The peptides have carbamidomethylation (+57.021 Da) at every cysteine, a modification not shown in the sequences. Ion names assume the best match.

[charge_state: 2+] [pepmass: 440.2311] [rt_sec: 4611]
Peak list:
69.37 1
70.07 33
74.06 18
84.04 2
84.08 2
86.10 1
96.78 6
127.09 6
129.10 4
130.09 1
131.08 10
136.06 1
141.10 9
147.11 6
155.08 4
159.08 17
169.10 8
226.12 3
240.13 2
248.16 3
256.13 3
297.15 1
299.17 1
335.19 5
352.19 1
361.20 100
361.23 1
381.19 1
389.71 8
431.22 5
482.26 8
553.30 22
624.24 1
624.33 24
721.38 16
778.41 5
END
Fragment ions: 70.07: Imm-P, 74.06: a1, 84.08: Imm-K-NH3, 127.09: GP-CO internal, 129.10: y1-H2O, 130.09: y1-NH3, 131.08: a2, 141.10: PA-CO internal, 147.11: y1, 155.08: GP internal, 159.08: b2, 169.10: PA internal, 226.12: GPA internal, 240.13: PAA internal, 248.16: y2, 256.13: b3, 297.15: GPAA internal, 335.19: y3, 352.19: y7-H2O(2+), 361.20: y7(2+), 381.19: y8-NH3(2+), 389.71: y8(2+), 431.22: p-H2O(2+), 482.26: y4, 553.30: y5, 624.33: y6, 721.38: y7, 778.41: y8
Peptide candidates:
1) TGPAAFSTK (almost certain)
PTMs: none; Molecular formula: C39H62N10O13; Theoretical neutral mass: 878.4498 Da; Bonds covered: 8 of 8; Stretches of unproven order: none

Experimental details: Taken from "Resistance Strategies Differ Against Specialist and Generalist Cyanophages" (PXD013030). The sample: organism: Synechococcus; treatment: cyanophage infection. Digestion protease: trypsin. The mass spectrometer used was Q Exactive, with HCD as the fragmentation method.